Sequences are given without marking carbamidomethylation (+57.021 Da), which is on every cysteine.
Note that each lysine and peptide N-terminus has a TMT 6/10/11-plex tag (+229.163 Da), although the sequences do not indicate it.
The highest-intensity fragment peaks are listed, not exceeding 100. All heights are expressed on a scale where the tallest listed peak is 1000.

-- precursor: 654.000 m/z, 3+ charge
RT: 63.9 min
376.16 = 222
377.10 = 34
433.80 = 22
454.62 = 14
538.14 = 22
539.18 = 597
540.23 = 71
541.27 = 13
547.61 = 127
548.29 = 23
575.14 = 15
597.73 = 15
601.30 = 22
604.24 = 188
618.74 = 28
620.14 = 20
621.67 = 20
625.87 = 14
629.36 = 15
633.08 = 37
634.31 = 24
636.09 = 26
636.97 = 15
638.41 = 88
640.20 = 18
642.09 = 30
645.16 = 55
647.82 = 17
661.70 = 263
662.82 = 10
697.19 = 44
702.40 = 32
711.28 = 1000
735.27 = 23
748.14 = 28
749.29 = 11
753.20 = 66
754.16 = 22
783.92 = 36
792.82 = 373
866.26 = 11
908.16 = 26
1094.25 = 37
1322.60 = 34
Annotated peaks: {"y1": 376.16, "y2": 539.18, "y3": 638.41, "y4": 753.20, "y5^2": 433.80, "b3": 620.14, "b4": 748.14, "b5": 908.16, "b7": 1094.25, "b7^2": 547.61, "b8^2": 604.24, "b10^2": 711.28, "b10-18^2": 702.40, "b9^2 or y9-18^2": 661.70, "b11^2 or y11^2": 792.82, "y2 M+1": 540.23, "b4 M+1": 749.29, "y4 M+1": 754.16}
Best hit: FDQQCGELDVYK 0.99
Modified residues: only the fixed ones
Molecular formula: C81[13C]8H136N18[15N]2O27S
Calculated mass: 1958.9814 Da
Explained intensity: 84%
Bond coverage: 8 of 11
Taxon: Mus musculus
Order taken from the database: F1-Q3, G6-E7

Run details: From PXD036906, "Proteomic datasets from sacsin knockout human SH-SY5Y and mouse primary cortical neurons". Taxonomy: Mus musculus. Proteins were subjected to digestion with trypsin. Peptides were fragmented with CID. Low-resolution MS/MS; allow 0.5 m/z on fragment masses.